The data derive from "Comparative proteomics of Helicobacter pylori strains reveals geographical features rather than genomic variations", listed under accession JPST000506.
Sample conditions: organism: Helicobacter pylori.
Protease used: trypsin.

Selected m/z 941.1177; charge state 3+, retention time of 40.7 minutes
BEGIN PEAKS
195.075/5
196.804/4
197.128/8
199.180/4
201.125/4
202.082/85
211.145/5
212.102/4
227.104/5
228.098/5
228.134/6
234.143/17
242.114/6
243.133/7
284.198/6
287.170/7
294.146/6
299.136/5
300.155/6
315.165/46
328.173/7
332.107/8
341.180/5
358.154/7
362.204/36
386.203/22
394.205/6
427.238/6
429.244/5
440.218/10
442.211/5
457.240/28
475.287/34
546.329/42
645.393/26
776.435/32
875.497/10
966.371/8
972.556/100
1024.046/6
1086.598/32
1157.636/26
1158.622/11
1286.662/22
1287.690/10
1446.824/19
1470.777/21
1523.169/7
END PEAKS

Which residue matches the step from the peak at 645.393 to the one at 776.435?
The gap comes to 131.042. The residue that fits is methionine (M), residue mass 131.040.

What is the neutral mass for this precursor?
2820.331 Da, found by subtracting 1.00728 from the m/z and multiplying the difference by 3.

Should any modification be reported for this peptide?
Yes, the peptide has carbamidomethylation on C11.

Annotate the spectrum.
234.143 [y2 +SK], 362.204 [y4 +GA], 475.287 [y5 +I], 546.329 [y6 +A], 645.393 [y7 +V], 776.435 [y8 +M], 875.497 [y9 +V], 972.556 [y10 +P], 1086.598 [y11 +N], 1157.636 [y12 +A], 202.082 [b2 +SN], 315.165 [b3 +I], 386.203 [b4 +A], 457.240 [b5 +A], 440.218 [b5-NH3], 287.170 [a3], 429.244 [a5], 197.128 [PV internal], 212.102 [NP internal], 228.134 [NI internal], 243.133 [LE internal], 284.198 [VAI internal], 328.173 [PVM internal], 332.107 [SED internal], 427.238 [PVMV internal], 442.211 [NPVM internal], 1158.622 [y12 isotope]

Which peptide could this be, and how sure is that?
SNIAASTGSAC(+57.02)ASEDLEANPVMVAIGASK, probability 0.99

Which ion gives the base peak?
The ion y10 accounts for m/z 972.556: the last 10 residues (PVMVAIGASK), charge 1+.